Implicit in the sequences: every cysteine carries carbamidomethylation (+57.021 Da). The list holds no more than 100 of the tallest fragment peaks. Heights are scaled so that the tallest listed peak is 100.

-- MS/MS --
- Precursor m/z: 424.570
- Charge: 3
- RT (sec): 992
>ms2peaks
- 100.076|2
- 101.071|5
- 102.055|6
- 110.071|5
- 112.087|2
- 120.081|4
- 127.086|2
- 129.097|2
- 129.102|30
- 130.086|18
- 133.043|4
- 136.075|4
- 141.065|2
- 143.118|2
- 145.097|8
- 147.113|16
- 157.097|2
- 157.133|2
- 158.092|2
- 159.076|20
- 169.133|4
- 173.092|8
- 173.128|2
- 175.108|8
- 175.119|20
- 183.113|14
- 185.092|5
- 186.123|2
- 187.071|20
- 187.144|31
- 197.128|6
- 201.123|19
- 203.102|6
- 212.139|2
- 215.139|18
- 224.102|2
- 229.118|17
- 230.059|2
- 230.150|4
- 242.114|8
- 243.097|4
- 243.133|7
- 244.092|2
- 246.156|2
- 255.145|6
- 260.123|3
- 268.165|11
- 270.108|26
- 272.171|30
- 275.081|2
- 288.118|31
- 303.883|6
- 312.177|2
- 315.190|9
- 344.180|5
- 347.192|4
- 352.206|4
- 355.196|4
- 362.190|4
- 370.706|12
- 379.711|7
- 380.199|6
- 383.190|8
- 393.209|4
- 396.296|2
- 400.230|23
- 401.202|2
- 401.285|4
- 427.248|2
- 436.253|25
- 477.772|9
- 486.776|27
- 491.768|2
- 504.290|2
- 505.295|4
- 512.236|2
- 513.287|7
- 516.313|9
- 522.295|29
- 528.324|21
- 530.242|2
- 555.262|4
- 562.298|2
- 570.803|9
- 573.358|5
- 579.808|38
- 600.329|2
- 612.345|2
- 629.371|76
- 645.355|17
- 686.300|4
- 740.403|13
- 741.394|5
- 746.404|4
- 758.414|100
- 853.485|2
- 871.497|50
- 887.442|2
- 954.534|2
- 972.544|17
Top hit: IN[Deamidated]ATLETKQPR
Match confidence: 0.99
Molecular formula: C54H94N16O19
Monoisotopic mass: 1270.6881 Da
Matched intensity: 74%
Backbone bonds with an ion: 10 of 10
Measured neutral mass: 1270.688 Da
Order taken from the database: none
Marked peaks: [(758.41, "y6"), (629.37, "y5"), (871.50, "y7"), (579.81, "y10^2"), (187.14, "internal TL-CO"), (288.12, "internal N[Deamidated]AT"), (272.17, "y2"), (522.30, "y9^2"), (486.78, "y8^2"), (270.11, "internal N[Deamidated]AT-H2O"), (436.25, "y7^2"), (400.23, "y3"), (528.32, "y4"), (175.12, "y1"), (187.07, "internal N[Deamidated]A"), (159.08, "internal N[Deamidated]A-CO"), (201.12, "a2"), (215.14, "internal TL"), (972.54, "y8"), (229.12, "b2"), (740.40, "y6-H2O"), (370.71, "y6-H2O^2"), (477.77, "y8-H2O^2"), (570.80, "y10-H2O^2"), (315.19, "y5^2"), (383.19, "b4-H2O"), (173.09, "internal AT"), (145.10, "internal AT-CO"), (243.13, "internal LE"), (513.29, "y9-H2O^2"), (379.71, "y6^2"), (197.13, "internal TL-H2O"), (102.06, "E immonium"), (255.15, "y2-NH3"), (344.18, "internal TLE"), (101.07, "Q immonium"), (741.39, "y6-NH3"), (230.15, "internal TK"), (212.14, "internal TK-H2O"), (427.25, "y7-H2O^2"), (112.09, "R-NH3 immonium"), (612.35, "y5-NH3"), (158.09, "y1-NH3"), (954.53, "y8-H2O"), (401.20, "b4"), (853.49, "y7-H2O")]

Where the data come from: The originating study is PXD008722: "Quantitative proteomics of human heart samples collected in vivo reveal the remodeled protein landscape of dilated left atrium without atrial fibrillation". Source species: Homo sapiens. The sample: material: right atrium biopsy; clinical group: mitral valve regurgitation; fraction: 8. Protease: trypsin. Spectra were acquired by HCD fragmentation; the instrument was Q Exactive.